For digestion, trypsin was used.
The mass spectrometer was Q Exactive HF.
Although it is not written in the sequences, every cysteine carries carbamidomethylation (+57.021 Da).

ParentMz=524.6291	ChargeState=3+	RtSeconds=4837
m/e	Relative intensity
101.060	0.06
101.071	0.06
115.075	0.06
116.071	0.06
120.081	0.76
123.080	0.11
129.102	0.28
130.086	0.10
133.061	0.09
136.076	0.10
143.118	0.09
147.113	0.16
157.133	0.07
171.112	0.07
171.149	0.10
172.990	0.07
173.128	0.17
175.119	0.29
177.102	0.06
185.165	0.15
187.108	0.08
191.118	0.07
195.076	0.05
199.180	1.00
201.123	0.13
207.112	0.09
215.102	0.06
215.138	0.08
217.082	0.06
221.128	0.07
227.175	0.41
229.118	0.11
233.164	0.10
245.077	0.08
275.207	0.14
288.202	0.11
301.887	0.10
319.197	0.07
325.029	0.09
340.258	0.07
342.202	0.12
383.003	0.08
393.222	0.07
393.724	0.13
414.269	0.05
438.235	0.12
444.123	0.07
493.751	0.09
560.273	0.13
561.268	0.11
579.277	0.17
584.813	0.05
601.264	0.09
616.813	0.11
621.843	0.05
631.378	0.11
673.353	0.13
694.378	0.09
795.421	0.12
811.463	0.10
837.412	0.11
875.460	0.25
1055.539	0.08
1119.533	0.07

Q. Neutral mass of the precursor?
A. Applying (m/z − 1.00728) × 3 yields 1570.865 Da.

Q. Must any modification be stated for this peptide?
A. Yes. On the peptide: oxidation on M8.

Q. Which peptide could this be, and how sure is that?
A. {"LLLLDEPM(ox)GALDKK": 0.99}

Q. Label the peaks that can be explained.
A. y1-H2O at 129.102, y1-NH3 at 130.086, y1 at 147.113, y3-NH3++ at 187.108, a2 at 199.180, b2 at 227.175, y2 at 275.207, b3 at 340.258, LLD internal at 342.202, y8++ at 438.235, y9-H2O++ at 493.751, y10++ at 560.273, y11-CH4SO++ at 584.813, PM(ox)GALD internal at 601.264, y11++ at 616.813, y6 at 631.378, y12++ at 673.353, y8-CH4SO at 811.463, y8 at 875.460, y10-CH4SO at 1055.539, y10 at 1119.533

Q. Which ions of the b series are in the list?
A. b2 and b3.

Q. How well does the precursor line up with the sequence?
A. The theoretical m/z is 524.6286, which gives an error of +0.9 ppm.

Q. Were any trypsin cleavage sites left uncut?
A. Yes; the enzyme missed 1, after K13.